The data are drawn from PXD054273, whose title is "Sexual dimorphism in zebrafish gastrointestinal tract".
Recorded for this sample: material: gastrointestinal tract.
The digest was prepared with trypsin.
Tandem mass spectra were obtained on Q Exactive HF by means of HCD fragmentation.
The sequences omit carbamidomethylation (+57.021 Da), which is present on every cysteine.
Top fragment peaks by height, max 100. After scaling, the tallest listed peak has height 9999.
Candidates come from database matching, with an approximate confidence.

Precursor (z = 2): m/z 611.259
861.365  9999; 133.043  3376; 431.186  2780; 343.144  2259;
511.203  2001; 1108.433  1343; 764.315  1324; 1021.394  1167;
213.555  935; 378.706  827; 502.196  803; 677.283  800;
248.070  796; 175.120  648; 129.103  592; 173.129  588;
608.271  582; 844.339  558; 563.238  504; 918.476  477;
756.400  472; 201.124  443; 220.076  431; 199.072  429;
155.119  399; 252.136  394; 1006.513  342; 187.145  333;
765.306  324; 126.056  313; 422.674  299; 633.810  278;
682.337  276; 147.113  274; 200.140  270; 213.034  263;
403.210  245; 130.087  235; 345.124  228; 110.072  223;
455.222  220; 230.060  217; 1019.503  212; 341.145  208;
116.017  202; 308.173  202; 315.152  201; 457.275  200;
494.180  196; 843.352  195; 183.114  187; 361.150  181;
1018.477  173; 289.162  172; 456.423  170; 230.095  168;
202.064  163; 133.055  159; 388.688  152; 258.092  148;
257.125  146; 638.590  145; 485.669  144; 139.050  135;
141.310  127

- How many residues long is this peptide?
  It contains 10 residues.

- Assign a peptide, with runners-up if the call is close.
  ISCPSNCNNR
Match confidence: confident

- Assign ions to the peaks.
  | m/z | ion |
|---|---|
| 175.120 | y1 |
| 289.162 | y2 |
| 403.210 | y3 |
| 563.238 | y4 |
| 677.283 | y5 |
| 764.315 | y6 |
| 861.365 | y7 |
| 431.186 | y7(2+) |
| 1021.394 | y8 |
| 511.203 | y8(2+) |
| 1108.433 | y9 |
| 201.124 | b2 |
| 361.150 | b3 |
| 843.352 | y7-H2O |
| 844.339 | y7-NH3 |
| 422.674 | y7-NH3(2+) |
| 502.196 | y8-H2O(2+) |
| 183.114 | b2-H2O |
| 343.144 | b3-H2O |
| 173.129 | a2 |
| 220.076 | internal-SC-CO |
| 230.060 | internal-SC-H2O |
| 230.095 | internal-CP-CO |
| 248.070 | internal-SC |
| 258.092 | internal-CP |
| 345.124 | internal-SCP |
| 133.043 | imm. C(cam) |

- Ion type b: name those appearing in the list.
  b2 and b3.